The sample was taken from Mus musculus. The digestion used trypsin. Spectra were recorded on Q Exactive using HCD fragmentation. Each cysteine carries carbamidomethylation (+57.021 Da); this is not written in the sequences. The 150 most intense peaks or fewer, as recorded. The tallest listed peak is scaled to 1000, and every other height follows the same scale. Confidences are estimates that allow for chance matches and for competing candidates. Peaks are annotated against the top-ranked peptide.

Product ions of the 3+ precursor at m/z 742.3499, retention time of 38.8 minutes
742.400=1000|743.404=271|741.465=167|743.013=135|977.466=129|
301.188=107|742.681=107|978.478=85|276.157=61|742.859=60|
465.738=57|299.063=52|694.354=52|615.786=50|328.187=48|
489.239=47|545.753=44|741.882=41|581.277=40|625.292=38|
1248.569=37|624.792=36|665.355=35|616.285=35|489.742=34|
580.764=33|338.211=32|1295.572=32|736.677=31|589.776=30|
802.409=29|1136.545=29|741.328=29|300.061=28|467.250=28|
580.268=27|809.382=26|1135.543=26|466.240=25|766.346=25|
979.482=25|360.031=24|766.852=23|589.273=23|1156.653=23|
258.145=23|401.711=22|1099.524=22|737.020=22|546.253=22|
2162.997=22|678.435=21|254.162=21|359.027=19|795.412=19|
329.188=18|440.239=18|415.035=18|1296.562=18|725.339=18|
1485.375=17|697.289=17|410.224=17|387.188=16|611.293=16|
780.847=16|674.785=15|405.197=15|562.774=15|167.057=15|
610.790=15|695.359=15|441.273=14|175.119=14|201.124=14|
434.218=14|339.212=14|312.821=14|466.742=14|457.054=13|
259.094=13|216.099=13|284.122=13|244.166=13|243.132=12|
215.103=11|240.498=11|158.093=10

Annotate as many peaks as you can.
y1 175.119 | y5 581.277 | y6 694.354 | y7 809.382 | y7^2 405.197 | y9 977.466 | y9^2 489.239 | y11 1135.543 | y12 1295.572 | y14^2 780.847 | b2 254.162 | b3 440.239 | b5 665.355 | b6 802.409 | b6^2 401.711 | b7^2 465.738 | b8^2 545.753 | b9^2 589.273 | b10 1248.569 | b10^2 624.792 | b13^2 766.346 | y1-NH3 158.093 | b9-H2O^2 580.268 | b9-NH3^2 580.764 | b10-H2O^2 615.786 | parent-NH3^3 736.677 | b7^2 iso1 466.240 | b7^2 iso2 466.742 | y9^2 iso1 489.742 | b8^2 iso1 546.253 | b9^2 iso1 589.776 | b10-H2O^2 iso1 616.285 | b10^2 iso1 625.292 | y6 iso1 695.359 | b13^2 iso1 766.852 | y9 iso1 978.478 | y9 iso2 979.482 | y11 iso1 1136.545

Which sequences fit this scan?
RPWPQHQCSAPADLGYEGR, 99%

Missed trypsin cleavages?
None present.

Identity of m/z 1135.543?
Ion y11 is the peak at m/z 1135.543: the last 11 residues (SAPADLGYEGR), charge 1+.

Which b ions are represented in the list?
b2, b3, b5, b6, b7, b8, b9, b10 and b13.

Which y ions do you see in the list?
y1, y5, y6, y7, y9, y11, y12 and y14.